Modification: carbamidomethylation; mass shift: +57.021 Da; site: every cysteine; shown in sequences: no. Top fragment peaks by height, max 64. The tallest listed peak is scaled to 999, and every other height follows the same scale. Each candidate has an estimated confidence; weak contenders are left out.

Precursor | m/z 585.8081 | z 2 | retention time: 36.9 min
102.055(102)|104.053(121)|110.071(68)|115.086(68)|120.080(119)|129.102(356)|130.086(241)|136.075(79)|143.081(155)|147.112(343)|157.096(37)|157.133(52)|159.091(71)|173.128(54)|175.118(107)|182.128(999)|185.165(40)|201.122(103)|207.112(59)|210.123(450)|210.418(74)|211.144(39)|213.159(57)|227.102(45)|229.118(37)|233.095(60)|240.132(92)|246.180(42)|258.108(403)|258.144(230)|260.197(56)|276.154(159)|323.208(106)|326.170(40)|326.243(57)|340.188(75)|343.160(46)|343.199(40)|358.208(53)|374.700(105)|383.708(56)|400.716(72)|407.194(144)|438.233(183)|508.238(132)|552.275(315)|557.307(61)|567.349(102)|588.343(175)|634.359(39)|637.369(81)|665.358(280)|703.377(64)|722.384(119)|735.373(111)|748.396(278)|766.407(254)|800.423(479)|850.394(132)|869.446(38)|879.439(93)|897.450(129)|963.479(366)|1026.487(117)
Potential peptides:
#1 AADLPDALTQR (prob. 99%)
Mods: none
Cleavages seen: 6 of 10
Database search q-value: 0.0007
Precursor neutral mass: 1169.602 Da
Marked peaks: 175.12 -> y1+, 588.34 -> y5+, 703.38 -> y6+, 800.42 -> y7+, 400.72 -> y7++, 143.08 -> b2+, 258.11 -> b3+, 115.09 -> a2+

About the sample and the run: The protein sample was treated with trypsin for digestion. The peptides were measured on Q Exactive HF-X.